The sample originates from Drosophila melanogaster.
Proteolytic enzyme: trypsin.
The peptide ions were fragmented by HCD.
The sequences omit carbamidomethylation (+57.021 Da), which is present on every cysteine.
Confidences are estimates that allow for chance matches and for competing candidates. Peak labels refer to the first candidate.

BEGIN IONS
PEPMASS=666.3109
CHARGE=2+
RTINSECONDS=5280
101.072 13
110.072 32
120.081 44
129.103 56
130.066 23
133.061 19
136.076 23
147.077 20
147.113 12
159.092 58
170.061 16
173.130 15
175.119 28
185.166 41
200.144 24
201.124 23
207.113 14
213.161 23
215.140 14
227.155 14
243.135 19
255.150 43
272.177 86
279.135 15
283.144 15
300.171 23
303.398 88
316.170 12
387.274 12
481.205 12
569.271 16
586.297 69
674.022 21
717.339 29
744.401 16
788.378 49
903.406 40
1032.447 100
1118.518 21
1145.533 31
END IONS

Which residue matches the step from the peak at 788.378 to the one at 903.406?
The distance between the peaks is 115.028, which fits the residue mass of aspartate (D), 115.027.

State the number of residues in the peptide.
The peptide has 11 residues.

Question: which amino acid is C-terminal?
R, that is, arginine.

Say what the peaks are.
101.072 (imm Q) | 159.092 (imm W) | 175.119 (y1) | 215.140 (internal LE-28) | 243.135 (internal LE) | 272.177 (a2) | 283.144 (internal PQG) | 300.171 (b2) | 569.271 (y5-17) | 586.297 (y5) | 717.339 (y6) | 788.378 (y7) | 903.406 (y8) | 1032.447 (y9) | 1145.533 (y10)

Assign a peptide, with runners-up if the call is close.
WLEDAMPQGER, firm

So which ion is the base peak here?
Identity of m/z 1032.447: y9 - the last 9 residues (EDAMPQGER), charge 1+.

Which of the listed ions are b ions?
b2.

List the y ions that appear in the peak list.
y1, y5, y6, y7, y8, y9 and y10.

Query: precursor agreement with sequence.
A theoretical m/z of 666.3061 puts the error at +7.3 ppm.